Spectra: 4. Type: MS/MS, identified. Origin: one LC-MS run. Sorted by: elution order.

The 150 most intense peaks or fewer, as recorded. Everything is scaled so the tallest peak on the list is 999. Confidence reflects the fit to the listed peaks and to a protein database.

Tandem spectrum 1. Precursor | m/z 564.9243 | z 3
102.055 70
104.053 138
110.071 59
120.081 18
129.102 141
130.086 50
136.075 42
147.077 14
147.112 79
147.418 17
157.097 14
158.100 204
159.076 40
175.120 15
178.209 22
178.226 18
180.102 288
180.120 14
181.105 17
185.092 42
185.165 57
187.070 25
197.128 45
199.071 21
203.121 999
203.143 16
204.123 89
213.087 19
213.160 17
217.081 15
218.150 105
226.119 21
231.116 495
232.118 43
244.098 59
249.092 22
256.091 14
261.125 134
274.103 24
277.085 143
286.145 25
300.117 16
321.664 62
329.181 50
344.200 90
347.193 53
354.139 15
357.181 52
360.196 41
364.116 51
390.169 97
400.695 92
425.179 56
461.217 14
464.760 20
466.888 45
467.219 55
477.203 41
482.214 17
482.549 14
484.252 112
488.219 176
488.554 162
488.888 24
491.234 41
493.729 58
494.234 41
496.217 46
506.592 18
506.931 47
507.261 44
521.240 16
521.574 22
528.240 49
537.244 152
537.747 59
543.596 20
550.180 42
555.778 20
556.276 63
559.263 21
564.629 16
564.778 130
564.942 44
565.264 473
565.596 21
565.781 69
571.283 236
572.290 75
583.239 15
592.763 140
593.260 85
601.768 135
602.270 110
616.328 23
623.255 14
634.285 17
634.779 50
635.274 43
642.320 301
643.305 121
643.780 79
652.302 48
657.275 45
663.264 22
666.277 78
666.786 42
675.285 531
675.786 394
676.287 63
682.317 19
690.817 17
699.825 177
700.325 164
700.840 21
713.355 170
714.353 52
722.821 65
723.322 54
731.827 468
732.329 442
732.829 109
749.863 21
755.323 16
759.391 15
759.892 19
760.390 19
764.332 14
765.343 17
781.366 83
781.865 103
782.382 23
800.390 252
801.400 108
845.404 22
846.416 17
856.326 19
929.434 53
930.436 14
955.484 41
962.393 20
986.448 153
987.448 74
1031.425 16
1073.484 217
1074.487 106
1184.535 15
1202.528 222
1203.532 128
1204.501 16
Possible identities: {"MVIM(+15.99)ESGESAASHEAK": "99%"}
Order taken from the database: none
Matched peaks:
203.121: a(2)
675.285: y(13)^2
231.116: b(2)
731.827: y(14)^2
732.329: y(14)^2 M+1
675.786: y(13)^2 M+1
642.320: y(6)
800.390: y(8)
571.283: y(5)
1202.528: y(12)
1073.484: y(11)
699.825: y(14)-CH4SO^2
488.219: y(14)^3
713.355: y(7)
700.325: b(7)-CH4SO
488.554: y(14)^3 M+1
986.448: y(10)
537.244: y(11)^2
277.085: internal-M(+15.99)E
129.102: y(1)-H2O
592.763: y(12)-H2O^2
104.053: M immonium
601.768: y(12)^2
261.125: internal-IM(+15.99)
1203.532: y(12) M+1
643.305: b(6)-CH4SO
484.252: y(4)
602.270: y(12)^2 M+1
732.829: y(14)^2 M+2
801.400: y(8) M+1
1074.487: y(11) M+1
218.150: y(2)
781.865: y(15)^2 M+1
390.169: internal-IM(+15.99)E
400.695: y(8)^2
344.200: b(3)
204.123: a(2) M+1
593.260: y(12)-H2O^2 M+1
781.366: y(15)^2
147.112: y(1)
666.277: y(13)-H2O^2
572.290: y(5) M+1
987.448: b(10)-CH4SO
102.055: E immonium
722.821: y(14)-H2O^2
676.287: y(13)^2 M+2
556.276: b(5)-CH4SO
321.664: y(6)^2
110.071: H immonium
537.747: y(11)^2 M+1
493.729: y(10)^2
185.165: internal-VI-CO
425.179: internal-ASHE
467.219: y(4)-NH3
723.322: y(14)-H2O^2 M+1
347.193: y(3)
929.434: y(9)
714.353: y(7) M+1
357.181: y(7)^2
364.116: internal-M(+15.99)ES
329.181: y(3)-H2O
130.086: y(1)-NH3
528.240: y(11)-H2O^2
232.118: b(2) M+1
666.786: y(13)-H2O^2 M+1
494.234: y(10)^2 M+1
360.196: internal-VIM(+15.99)
477.203: internal-IM(+15.99)ES
491.234: b(4)
159.076: internal-SA
286.145: y(5)^2
187.070: internal-GE
274.103: internal-ESG
488.888: y(14)^3 M+2
782.382: y(8)-H2O
521.574: y(15)^3 M+1
249.092: internal-M(+15.99)E-CO
199.071: internal-ES-H2O
962.393: b(9)-H2O
543.596: precursor-CH4SO^3
213.160: internal-VI
521.240: y(15)^3
354.139: internal-SHE
217.081: internal-ES
764.332: b(7)
930.436: y(9) M+1
256.091: internal-ESG-H2O

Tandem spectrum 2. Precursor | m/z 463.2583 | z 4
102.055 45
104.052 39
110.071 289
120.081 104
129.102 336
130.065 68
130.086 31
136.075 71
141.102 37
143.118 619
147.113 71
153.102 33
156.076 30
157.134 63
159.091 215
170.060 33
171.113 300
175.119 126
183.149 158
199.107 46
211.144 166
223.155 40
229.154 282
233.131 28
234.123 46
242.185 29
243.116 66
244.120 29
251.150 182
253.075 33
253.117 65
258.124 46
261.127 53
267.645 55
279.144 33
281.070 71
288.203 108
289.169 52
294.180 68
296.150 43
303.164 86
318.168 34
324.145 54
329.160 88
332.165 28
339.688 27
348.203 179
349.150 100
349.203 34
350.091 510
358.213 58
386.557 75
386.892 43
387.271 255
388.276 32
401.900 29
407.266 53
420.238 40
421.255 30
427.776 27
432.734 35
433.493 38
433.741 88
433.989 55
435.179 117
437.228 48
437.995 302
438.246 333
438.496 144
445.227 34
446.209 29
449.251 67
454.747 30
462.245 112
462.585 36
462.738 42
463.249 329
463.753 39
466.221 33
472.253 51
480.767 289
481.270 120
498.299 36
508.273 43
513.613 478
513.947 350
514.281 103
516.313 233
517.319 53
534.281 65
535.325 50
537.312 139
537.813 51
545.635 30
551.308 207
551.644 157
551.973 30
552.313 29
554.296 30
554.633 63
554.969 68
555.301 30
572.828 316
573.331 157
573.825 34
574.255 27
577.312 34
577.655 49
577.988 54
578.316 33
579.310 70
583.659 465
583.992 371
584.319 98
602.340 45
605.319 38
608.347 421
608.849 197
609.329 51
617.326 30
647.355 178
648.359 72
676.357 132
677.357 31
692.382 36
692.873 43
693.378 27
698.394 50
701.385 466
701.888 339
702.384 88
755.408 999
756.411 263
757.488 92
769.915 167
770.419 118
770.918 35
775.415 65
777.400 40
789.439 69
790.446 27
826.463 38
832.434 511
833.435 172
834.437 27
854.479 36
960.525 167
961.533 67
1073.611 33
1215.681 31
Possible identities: {"TPLHWAAIKGQMEVIR": "99%"}
Order taken from the database: none
Matched peaks:
832.434: y(7)
513.613: y(13)^3
701.385: y(12)^2
583.659: y(15)^3
608.347: y(11)^2
583.992: y(15)^3 M+1
513.947: y(13)^3 M+1
701.888: y(12)^2 M+1
438.246: y(15)^4 M+1
572.828: y(10)^2
437.995: y(15)^4
171.113: a(2)
110.071: H immonium
480.767: y(8)^2
387.271: y(3)
516.313: y(4)
159.091: W immonium
551.308: y(14)^3
608.849: y(11)^2 M+1
251.150: internal-LH
348.203: internal-PLH
647.355: y(5)
833.435: y(7) M+1
769.915: y(13)^2
960.525: y(8)
211.144: internal-PL
183.149: internal-PL-CO
573.331: y(10)^2 M+1
551.644: y(14)^3 M+1
438.496: y(15)^4 M+2
537.312: y(9)^2
676.357: internal-PLHWAA
175.119: y(1)
481.270: y(8)^2 M+1
770.419: y(13)^2 M+1
288.203: y(2)
514.281: y(13)^3 M+2
584.319: y(15)^3 M+2
329.160: internal-WAA
702.384: y(12)^2 M+2
648.359: y(5) M+1
294.180: b(3)-H2O
449.251: b(4)
961.533: y(8) M+1
534.281: internal-PLHW
775.415: y(6)
324.145: internal-HW
517.319: y(4) M+1
537.813: y(9)^2 M+1
472.253: y(8)-NH3^2
437.228: internal-LHW
199.107: b(2)
258.124: internal-WA
102.055: E immonium
602.340: b(11)^2
296.150: internal-HW-CO
692.873: y(12)-NH3^2
508.273: internal-LHWA
777.400: b(7)
223.155: internal-LH-CO
104.052: M immonium
605.319: internal-PLHWA
826.463: y(14)^2
498.299: y(4)-H2O
692.382: y(12)-H2O^2
770.918: y(13)^2 M+2
573.825: y(10)^2 M+2
445.227: internal-KGQM
318.168: b(5)^2
349.203: internal-PLH M+1
466.221: internal-HWAA
1073.611: y(9)
388.276: y(3) M+1
677.357: internal-PLHWAA M+1
1215.681: y(11)
551.973: y(14)^3 M+2
421.255: a(4)
552.313: y(14)^3 M+3
242.185: internal-IK
693.378: y(12)-NH3^2 M+1
834.437: y(7) M+2

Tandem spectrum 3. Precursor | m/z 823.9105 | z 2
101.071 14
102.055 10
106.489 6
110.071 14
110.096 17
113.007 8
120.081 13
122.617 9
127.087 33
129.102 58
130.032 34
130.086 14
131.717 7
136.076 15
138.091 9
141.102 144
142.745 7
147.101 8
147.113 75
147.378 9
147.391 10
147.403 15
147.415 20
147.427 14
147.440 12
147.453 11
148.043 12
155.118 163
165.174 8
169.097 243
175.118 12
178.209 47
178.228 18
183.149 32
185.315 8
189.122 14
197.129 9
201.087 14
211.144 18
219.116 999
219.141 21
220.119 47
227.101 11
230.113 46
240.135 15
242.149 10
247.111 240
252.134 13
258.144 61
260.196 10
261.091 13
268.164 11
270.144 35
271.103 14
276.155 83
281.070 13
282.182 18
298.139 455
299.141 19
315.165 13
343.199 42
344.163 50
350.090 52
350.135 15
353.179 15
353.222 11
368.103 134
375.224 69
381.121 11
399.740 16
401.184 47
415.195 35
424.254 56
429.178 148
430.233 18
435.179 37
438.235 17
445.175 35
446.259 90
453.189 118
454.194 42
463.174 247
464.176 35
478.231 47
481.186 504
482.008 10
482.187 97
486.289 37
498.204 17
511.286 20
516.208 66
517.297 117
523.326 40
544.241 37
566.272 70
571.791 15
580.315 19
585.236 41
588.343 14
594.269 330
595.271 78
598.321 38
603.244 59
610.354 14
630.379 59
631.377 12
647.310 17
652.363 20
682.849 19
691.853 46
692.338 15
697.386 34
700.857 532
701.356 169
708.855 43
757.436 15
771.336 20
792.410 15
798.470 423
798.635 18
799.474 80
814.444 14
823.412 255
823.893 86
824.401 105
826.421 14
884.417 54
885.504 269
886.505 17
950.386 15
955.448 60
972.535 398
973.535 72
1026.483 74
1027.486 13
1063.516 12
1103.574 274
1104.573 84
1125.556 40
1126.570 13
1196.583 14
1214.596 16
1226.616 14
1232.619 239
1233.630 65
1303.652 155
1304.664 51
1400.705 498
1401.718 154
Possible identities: {"M(+15.99)VPAEMSSPALAAVEK": "99%"}
Order taken from the database: M1-V2, P9-A10
Matched peaks:
219.116: a(2)
700.857: y(14)^2
1400.705: y(14)
298.139: internal-PAE
798.470: y(8)
972.535: y(10)
1103.574: y(11)
885.504: y(9)
169.097: internal-PA
247.111: b(2)
1232.619: y(12)
701.356: y(14)^2 M+1
1303.652: y(13)
1401.718: y(14) M+1
429.178: internal-PAEM
141.102: internal-PA-CO
517.297: y(5)
446.259: y(4)
1104.573: y(11) M+1
276.155: y(2)
799.474: y(8) M+1
147.113: y(1)
973.535: y(10) M+1
375.224: y(3)
516.208: internal-PAEMS
1233.630: y(12) M+1
258.144: y(2)-H2O
630.379: y(6)
603.244: internal-PAEMSS
129.102: y(1)-H2O
424.254: internal-PALAA
1304.664: y(13) M+1
344.163: b(3)
220.119: a(2) M+1
691.853: y(14)-H2O^2
523.326: internal-PALAAV
544.241: b(5)
299.141: internal-PAE M+1
282.182: internal-PAL
886.505: y(9) M+1
399.740: y(8)^2
1214.596: y(12)-H2O
692.338: y(14)-NH3^2
130.086: y(1)-NH3
201.087: internal-AE
261.091: internal-EM
631.377: y(6) M+1
268.164: internal-VPA
353.222: internal-PALA
242.149: internal-AAV
102.055: E immonium
197.129: internal-VP

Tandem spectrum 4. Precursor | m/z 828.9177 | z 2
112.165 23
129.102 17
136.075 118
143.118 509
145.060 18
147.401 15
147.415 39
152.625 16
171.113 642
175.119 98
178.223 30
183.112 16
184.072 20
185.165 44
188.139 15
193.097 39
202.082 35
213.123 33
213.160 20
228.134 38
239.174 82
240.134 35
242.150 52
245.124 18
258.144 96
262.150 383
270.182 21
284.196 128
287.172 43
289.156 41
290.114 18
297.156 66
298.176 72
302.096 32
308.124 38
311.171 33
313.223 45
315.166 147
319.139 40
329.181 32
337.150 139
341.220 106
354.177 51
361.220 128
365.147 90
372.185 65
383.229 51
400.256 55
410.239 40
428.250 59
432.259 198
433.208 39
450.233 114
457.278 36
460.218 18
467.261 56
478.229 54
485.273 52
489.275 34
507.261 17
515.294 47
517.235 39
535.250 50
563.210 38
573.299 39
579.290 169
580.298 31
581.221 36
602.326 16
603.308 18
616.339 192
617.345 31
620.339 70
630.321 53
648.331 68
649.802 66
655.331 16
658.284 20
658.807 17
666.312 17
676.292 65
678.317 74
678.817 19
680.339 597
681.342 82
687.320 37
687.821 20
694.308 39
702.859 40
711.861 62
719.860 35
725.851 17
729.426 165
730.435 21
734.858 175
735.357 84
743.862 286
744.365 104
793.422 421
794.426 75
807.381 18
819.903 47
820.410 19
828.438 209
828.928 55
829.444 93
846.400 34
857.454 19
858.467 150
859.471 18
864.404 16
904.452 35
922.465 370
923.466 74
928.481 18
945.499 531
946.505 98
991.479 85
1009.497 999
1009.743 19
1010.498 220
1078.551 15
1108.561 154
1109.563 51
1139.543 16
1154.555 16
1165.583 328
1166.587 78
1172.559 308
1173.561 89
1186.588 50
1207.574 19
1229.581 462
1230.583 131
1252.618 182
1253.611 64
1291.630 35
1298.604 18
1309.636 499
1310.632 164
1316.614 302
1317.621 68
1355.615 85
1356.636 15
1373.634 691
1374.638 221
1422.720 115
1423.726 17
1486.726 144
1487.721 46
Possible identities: {"AVIGSGYSEITM(+15.99)AVSR": "99%"}
Order taken from the database: A1-V2
Matched peaks:
1009.497: y(9)
1373.634: y(13)
171.113: b(2)
680.339: y(6)
945.499: y(9)-CH4SO
143.118: a(2)
1309.636: y(13)-CH4SO
1229.581: y(11)
793.422: y(7)
262.150: y(2)
922.465: y(8)
1165.583: y(11)-CH4SO
1172.559: y(10)
1316.614: y(12)
743.862: y(14)^2
1374.638: y(13) M+1
1010.498: y(9) M+1
432.259: y(4)
616.339: y(6)-CH4SO
1252.618: y(12)-CH4SO
734.858: y(14)-H2O^2
579.290: y(5)
729.426: y(7)-CH4SO
1310.632: y(13)-CH4SO M+1
1108.561: y(10)-CH4SO
858.467: y(8)-CH4SO
315.166: internal-IGSG
1486.726: y(14)
1230.583: y(11) M+1
284.196: b(3)
361.220: y(3)
136.075: Y immonium
1422.720: y(14)-CH4SO
341.220: b(4)
744.365: y(14)^2 M+1
946.505: y(9)-CH4SO M+1
175.119: y(1)
258.144: internal-IGS
365.147: internal-GSGY
1173.561: y(10) M+1
1355.615: y(13)-H2O
991.479: y(9)-H2O
735.357: y(14)-H2O^2 M+1
681.342: y(6) M+1
1166.587: y(11)-CH4SO M+1
794.426: y(7) M+1
678.317: y(13)-H2O^2
923.466: y(8) M+1
620.339: a(7)
648.331: b(7)
1317.621: y(12) M+1
649.802: y(12)-H2O^2
1253.611: y(12)-CH4SO M+1
711.861: y(14)-CH4SO^2
428.250: b(5)
467.261: b(6)-H2O
400.256: a(5)
630.321: b(7)-H2O
485.273: b(6)
1109.563: y(10)-CH4SO M+1
819.903: precursor-H2O^2
515.294: y(5)-CH4SO
1487.721: y(14) M+1
313.223: a(4)
185.165: internal-VI-CO
410.239: b(5)-H2O
433.208: internal-ITM(+15.99)A
308.124: internal-SGY
687.320: y(13)^2
457.278: a(6)
202.082: internal-GSG
904.452: y(8)-H2O
240.134: internal-IGS-H2O
846.400: b(9)-H2O
580.298: y(5) M+1
617.345: y(6)-CH4SO M+1
730.435: y(7)-CH4SO M+1
270.182: internal-VIG
213.160: internal-VI
184.072: internal-GSG-H2O
687.821: y(13)^2 M+1
1207.574: b(12)-H2O
678.817: y(13)-H2O^2 M+1
820.410: precursor-H2O^2 M+1
290.114: internal-SGY-H2O
859.471: y(8)-CH4SO M+1
1298.604: y(12)-H2O
145.060: internal-GS
245.124: y(2)-NH3
658.807: y(12)^2
1423.726: y(14)-CH4SO M+1
1154.555: y(10)-H2O
864.404: b(9)
655.331: y(13)-CH4SO^2
1356.636: y(13)-H2O M+1

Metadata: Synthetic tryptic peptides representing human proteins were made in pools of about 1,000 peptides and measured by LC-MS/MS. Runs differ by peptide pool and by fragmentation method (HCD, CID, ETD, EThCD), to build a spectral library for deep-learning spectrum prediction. Recorded for this sample: run type: standard; material: synthetic tryptic peptide pool. Instrument: Orbitrap Fusion ETD, HCD. The sample consists of synthetic peptides.